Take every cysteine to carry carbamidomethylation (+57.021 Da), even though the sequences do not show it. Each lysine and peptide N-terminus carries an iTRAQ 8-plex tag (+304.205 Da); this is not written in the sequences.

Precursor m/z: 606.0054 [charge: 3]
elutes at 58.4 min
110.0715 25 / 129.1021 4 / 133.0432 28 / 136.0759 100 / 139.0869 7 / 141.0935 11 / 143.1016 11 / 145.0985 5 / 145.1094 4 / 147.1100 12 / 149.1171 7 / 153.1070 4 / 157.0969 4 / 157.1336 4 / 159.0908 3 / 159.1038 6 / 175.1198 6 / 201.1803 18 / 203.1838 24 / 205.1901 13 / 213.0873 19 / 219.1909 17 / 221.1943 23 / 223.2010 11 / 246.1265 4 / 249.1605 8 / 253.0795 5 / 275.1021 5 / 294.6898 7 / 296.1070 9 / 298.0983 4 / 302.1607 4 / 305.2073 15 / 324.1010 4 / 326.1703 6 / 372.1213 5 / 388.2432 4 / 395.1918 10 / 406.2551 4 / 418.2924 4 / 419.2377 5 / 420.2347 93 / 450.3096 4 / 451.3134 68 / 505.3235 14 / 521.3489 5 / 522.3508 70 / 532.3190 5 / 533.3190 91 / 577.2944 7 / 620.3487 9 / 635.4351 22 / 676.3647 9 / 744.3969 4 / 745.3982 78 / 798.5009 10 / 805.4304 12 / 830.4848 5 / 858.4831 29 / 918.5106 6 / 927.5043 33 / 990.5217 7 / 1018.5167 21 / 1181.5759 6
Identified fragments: [(451.3134, "y1 +K"), (522.3508, "y2 +A"), (635.4351, "y3 +L"), (798.5009, "y4 +Y"), (420.2347, "b1 +D"), (533.3190, "b2 +I"), (745.3982, "b4 +PD"), (858.4831, "b5 +L"), (1018.5167, "b6 +C"), (1181.5759, "b7 +Y"), (505.3235, "a2"), (830.4848, "a5"), (990.5217, "a6"), (213.0873, "PD internal"), (296.1070, "CY-28 internal"), (324.1010, "CY internal"), (326.1703, "IPD internal"), (133.0432, "C(cam) immonium"), (136.0759, "Y immonium")]
Best candidate: DIPDLCYLAK, confident, 99%
Modified residues: only the fixed ones
Elemental formula: C68[13C]14H134N18[15N]2O23S
Mass error: -6.5 ppm
Bonds covered: 8 of 9
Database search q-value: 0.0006

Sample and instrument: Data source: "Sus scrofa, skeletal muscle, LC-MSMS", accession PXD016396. The sample was sourced from Sus scrofa domesticus. The sample: run type: fraction series; strain: Duroc x Landrace x Large White crossbred; material: longissimus dorsi skeletal muscle; multiplexed diets: control (1.31% lysine), lysine deficiency (0.83% lysine), lysine rescue, pooled reference; fraction: 14. The protease used was trypsin. Which instrument and fragmentation? Orbitrap Fusion and HCD.